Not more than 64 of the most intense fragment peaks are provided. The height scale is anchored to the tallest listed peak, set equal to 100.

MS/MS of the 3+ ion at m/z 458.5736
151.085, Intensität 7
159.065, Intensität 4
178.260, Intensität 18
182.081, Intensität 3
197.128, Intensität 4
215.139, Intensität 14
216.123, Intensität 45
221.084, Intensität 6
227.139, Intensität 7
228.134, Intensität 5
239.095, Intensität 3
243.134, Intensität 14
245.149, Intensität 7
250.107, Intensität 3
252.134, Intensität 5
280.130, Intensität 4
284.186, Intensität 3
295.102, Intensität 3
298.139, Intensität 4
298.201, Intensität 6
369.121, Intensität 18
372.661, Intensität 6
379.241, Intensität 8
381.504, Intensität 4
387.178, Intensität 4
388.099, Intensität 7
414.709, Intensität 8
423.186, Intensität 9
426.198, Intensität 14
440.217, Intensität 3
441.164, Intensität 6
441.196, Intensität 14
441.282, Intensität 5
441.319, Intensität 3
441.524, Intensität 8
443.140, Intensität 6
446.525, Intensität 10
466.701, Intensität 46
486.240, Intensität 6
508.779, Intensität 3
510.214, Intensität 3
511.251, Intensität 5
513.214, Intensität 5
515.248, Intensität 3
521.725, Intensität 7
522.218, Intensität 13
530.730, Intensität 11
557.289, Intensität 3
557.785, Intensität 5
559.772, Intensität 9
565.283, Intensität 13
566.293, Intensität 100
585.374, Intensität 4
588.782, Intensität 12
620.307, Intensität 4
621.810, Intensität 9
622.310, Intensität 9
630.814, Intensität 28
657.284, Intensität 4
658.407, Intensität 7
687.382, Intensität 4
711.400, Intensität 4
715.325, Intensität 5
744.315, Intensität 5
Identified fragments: {"y1 +Y": 182.081, "y8++": 508.779, "y9++ +D": 566.293, "y10++ +E": 630.814, "b2 +LE": 243.134, "y9-H2O++": 557.289, "y9-NH3++": 557.785, "y10-H2O++": 621.810, "a2": 215.139, "y10-H2O++ isotope": 622.310}
ID: LEDQLSHLKQY
Confidence: probable
Not ruled out: none found
Mods: none | Calculated monoisotopic mass: 1372.6987 Da | Explained intensity: 30% | Cleavages seen: 4 of 10 | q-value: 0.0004 | Source protein: Alpha-actinin-4 (ACTN4, O43707) | Organism: Homo sapiens | Stretches of unproven order: Q4-Q10

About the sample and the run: The sample was obtained from Homo sapiens. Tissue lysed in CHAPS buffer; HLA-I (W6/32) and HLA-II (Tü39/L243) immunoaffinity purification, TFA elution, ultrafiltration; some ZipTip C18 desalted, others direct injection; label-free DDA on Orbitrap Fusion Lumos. These peptides were analyzed without prior protease digestion. These are CID spectra acquired on Orbitrap Fusion Lumos.